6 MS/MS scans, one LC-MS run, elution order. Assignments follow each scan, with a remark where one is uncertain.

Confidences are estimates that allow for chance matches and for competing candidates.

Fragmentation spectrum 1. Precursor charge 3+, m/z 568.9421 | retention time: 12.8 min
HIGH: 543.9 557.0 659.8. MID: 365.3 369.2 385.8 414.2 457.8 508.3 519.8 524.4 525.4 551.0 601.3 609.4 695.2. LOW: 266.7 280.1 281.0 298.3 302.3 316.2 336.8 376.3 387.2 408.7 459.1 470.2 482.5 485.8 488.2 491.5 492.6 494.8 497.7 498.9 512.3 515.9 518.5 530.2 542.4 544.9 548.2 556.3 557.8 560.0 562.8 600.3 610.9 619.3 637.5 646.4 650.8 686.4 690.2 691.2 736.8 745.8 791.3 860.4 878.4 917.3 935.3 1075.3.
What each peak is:
b3	316.2
y5-H3PO4²⁺	365.3
b4-H2O	369.2
y1	376.3
y4²⁺	385.8
y5²⁺	414.2
y6²⁺	457.8
b5-H2O	470.2
b5	488.2
y8-H3PO4²⁺	494.8
y7²⁺	508.3
y8²⁺	543.9
b6-H2O	601.3
y9²⁺	609.4
y10-H3PO4²⁺	610.9
b6	619.3
y11-H3PO4²⁺	646.4
y10²⁺	659.8
b7	690.2
b7 13C	691.2
y11²⁺	695.2
b8	791.3
b9	878.4
b10	935.3
b12-H3PO4	1075.3
First choice: [Acetyl]-ATTATMATSGS[Phospho]ARK[TMT6plex]
How sure: very high

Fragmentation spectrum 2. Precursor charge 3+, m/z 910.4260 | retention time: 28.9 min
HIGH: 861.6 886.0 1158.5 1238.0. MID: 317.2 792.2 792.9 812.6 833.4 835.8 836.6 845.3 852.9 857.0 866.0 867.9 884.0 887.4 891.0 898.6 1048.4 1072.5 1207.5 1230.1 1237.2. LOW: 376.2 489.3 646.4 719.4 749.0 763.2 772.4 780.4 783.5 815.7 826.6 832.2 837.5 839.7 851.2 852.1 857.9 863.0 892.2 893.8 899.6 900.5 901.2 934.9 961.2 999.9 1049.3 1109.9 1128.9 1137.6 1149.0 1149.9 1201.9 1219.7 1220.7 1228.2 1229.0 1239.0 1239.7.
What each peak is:
b1	317.2
y1	376.2
y2	489.3
b10-H3PO4²⁺	646.4
y4	719.4
y10²⁺	749.0
b5	763.2
y11-H2O²⁺	783.5
y11²⁺ or b12-H3PO4²⁺	792.2
y5	833.4
y12²⁺ or b13-H3PO4²⁺	835.8
y13²⁺	900.5
y14-H3PO4²⁺	934.9
b18-H3PO4²⁺	1128.9
y17²⁺	1158.5
y18²⁺	1207.5
First choice: [TMT6plex]-SPGYES[Phospho]ESSRYESQNTELK[TMT6plex]
How sure: low
Could also be: [TMT6plex]-SPGYESESS[Phospho]RYESQNTELK[TMT6plex] (very low); [TMT6plex]-SPGYESES[Phospho]SRYESQNTELK[TMT6plex] (very low)

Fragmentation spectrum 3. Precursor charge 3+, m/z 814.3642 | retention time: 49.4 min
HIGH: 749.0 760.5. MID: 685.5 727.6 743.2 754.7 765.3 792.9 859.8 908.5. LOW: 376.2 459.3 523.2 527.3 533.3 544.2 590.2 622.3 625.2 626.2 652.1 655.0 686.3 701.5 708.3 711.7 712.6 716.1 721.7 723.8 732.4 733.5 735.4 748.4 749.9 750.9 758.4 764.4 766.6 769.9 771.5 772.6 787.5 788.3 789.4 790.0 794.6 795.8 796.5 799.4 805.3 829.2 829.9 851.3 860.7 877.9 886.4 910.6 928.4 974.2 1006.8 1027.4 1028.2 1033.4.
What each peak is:
y1	376.2
b3-H3PO4	527.3
b3	625.2
b3 13C	626.2
b11-H3PO4²⁺	708.3
y4	799.4
y13-H3PO4²⁺	859.8
y5	928.4
b15²⁺	1033.4
First choice: [TMT6plex]-S[Phospho]LDGAS[Phospho]VNENHEIYM[Oxidation]K[TMT6plex]
How sure: very high

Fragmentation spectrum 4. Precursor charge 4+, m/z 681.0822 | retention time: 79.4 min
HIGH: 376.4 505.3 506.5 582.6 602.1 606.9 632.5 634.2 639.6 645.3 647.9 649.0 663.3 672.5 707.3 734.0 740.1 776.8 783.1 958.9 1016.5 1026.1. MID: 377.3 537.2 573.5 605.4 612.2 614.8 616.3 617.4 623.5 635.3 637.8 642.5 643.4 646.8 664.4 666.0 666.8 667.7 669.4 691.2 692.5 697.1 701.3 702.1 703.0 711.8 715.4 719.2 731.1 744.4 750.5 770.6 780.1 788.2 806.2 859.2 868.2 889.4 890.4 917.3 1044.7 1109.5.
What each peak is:
y1	376.4
y1 13C	377.3
y2	505.3
y2 13C	506.5
y6²⁺	582.6
b9-H3PO4²⁺	602.1
b3	605.4
y3-H2O	616.3
y3	634.2
y3 13C	635.3
y4	691.2
y8²⁺	711.8
b10²⁺	715.4
b4	719.2
b11-H3PO4²⁺	731.1
b11²⁺	780.1
y11-H3PO4²⁺	868.2
b6	889.4
y11²⁺	917.3
b12²⁺	958.9
b13²⁺	1016.5
b14²⁺	1044.7
First choice: [TMT6plex]-DLFNGLDS[Phospho]EEEK[TMT6plex]DGEEK[TMT6plex]
How sure: very high

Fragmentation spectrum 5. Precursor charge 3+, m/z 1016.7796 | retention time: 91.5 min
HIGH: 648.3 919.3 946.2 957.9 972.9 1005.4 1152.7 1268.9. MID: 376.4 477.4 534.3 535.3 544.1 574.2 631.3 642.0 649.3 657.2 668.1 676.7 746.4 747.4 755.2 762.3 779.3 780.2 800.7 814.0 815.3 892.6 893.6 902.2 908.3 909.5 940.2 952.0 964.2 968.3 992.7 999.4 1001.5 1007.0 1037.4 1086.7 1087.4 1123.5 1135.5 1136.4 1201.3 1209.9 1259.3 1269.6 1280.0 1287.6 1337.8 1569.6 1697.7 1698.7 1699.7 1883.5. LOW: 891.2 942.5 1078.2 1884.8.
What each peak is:
y2	477.4
y3	534.3
y4-NH3	631.3
y4	648.3
y4 13C	649.3
y10²⁺	676.7
b4	746.4
y5-NH3	762.3
y5	779.3
y6	908.3
y6 13C	909.5
y7	1037.4
b16-H3PO4²⁺	1086.7
b7	1123.5
b16²⁺	1135.5
b17²⁺	1201.3
b11	1697.7
First choice: [TMT6plex]-LQQFS[Phospho]PLS[Phospho]DYEGQEEEMNGTK[TMT6plex]
How sure: high
Could also be: [TMT6plex]-LQQFS[Phospho]PLSDY[Phospho]EGQEEEMNGTK[TMT6plex] (very low)

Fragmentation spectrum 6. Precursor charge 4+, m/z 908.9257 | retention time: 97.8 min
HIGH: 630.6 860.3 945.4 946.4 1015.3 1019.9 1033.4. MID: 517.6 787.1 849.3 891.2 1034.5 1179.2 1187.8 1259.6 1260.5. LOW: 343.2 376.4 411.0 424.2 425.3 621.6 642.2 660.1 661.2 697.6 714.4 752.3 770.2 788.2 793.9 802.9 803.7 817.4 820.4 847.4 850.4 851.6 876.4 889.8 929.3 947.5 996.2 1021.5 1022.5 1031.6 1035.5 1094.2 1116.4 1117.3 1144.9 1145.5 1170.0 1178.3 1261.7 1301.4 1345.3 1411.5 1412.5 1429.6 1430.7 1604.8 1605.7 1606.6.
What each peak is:
b1	343.2
y7²⁺	425.3
y9²⁺	517.6
y11²⁺	630.6
y6	752.3
y14²⁺	787.1
b5	817.4
b6-H3PO4	847.4
y7	849.3
y7 13C	850.4
b6	945.4
b6 13C	946.4
y18²⁺	1015.3
y9	1033.4
y9 13C	1034.5
y10-NH3	1145.5
b19²⁺	1187.8
y11	1259.6
b9-NH3	1301.4
b10-NH3	1429.6
b10-NH3 13C	1430.7
b12	1604.8
b12 13C	1605.7
First choice: [TMT6plex]-IPS[Phospho]PLQPEM[Oxidation]QGTPDDEPSEPEPSPSTLIYR
How sure: high

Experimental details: The sample under study is from Homo sapiens. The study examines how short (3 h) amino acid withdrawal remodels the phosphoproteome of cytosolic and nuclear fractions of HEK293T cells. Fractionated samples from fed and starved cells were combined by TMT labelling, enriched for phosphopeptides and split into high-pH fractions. Nuclear/cytosolic fractionation; LysC/trypsin digestion, TMT labelling and pooling, Fe-NTA phosphopeptide enrichment, high-pH reversed-phase fractionation (6 fractions); nanoLC on Accucore150 C18, Orbitrap Fusion Lumos, SPS-MS3 TMT. Sample details: strain: HEK293T; material: cells; extract: phosphopeptide enrichment (Fe-NTA); fraction: 4. The sample was digested using trypsin. Peptides were fragmented with CID and the spectra were recorded on Orbitrap Fusion Lumos. Fragment m/z values are accurate only to about 0.5.